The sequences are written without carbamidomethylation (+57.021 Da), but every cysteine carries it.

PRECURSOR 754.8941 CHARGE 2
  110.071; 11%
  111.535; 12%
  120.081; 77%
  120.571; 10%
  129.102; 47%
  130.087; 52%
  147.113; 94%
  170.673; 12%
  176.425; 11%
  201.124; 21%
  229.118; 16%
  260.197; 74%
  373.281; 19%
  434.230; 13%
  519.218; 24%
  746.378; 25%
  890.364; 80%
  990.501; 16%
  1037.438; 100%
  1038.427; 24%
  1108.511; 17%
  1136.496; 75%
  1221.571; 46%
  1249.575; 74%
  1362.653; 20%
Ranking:
* RTEMENEFVLIK 90%
PTMs: none; Molecular formula: C66H109N17O21S; Backbone bonds with an ion: 5 of 11; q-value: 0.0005; Observed mass: 1507.774 Da; Stretches of unproven order: R1-E7
What each peak is:
147.11: y1
260.20: y2
373.28: y3
890.36: b7
1037.44: b8
519.22: b8^2
1136.50: b9
1249.58: b10
1362.65: b11
129.10: y1-18
130.09: y1-17
1108.51: a9
746.38: parent-17^2
120.08: Imm-F

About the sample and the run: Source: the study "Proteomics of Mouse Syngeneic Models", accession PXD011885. Derived from Mus musculus. Experimental condition: strain: 4T1; tumor type: breast cancer; extract: membrane-enriched fraction. The proteins had been digested by trypsin. The fragmentation method was HCD, and the measurements were made on Q Exactive.